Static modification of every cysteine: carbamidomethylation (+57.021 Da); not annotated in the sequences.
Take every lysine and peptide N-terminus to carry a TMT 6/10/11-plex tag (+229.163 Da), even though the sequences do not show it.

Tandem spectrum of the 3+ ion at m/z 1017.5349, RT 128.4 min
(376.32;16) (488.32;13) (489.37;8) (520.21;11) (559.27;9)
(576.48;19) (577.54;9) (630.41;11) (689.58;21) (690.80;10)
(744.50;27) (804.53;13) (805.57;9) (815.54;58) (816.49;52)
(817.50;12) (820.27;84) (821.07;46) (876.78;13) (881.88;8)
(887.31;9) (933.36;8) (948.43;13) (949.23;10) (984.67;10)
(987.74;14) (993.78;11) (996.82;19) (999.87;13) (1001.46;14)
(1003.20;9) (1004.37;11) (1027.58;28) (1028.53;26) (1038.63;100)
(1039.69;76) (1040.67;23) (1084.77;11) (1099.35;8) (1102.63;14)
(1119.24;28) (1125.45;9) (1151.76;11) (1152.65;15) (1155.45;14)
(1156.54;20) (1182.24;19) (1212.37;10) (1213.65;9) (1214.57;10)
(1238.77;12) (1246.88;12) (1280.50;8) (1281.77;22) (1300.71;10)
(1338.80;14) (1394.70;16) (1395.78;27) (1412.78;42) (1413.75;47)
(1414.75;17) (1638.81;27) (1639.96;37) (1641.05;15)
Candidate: SEIANAPDGAGSLPCTELPHDLSLK
Probability correct: 99%
Calculated monoisotopic mass: 3049.5796 Da; Precursor mass error: +1.1 ppm; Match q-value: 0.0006; From protein: Reticulon-4 (RTN4, Q9NQC3); Observed mass: 3049.583 Da
Ion assignments: {"y_1": 376.32, "y_3": 576.48, "y_3 iso1": 577.54, "b_4": 630.41, "y_4": 689.58, "b_5": 744.50, "y_5": 804.53, "y_5 iso1": 805.57, "b_6": 815.54, "y_12^2": 820.27, "y_13^2": 876.78, "y_15^2": 948.43, "b_8": 1027.58, "y_7": 1038.63, "y_7 iso1": 1039.69, "y_8": 1151.76, "y_22^2": 1246.88, "b_23^2": 1281.77, "b_13-NH3": 1395.78, "b_13": 1412.78, "y_12": 1638.81}

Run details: The origin of the sample is Homo sapiens. Peptides were produced with trypsin as the protease. Measured on Orbitrap Fusion (CID). The fragment scans are low resolution (about ±0.5 m/z).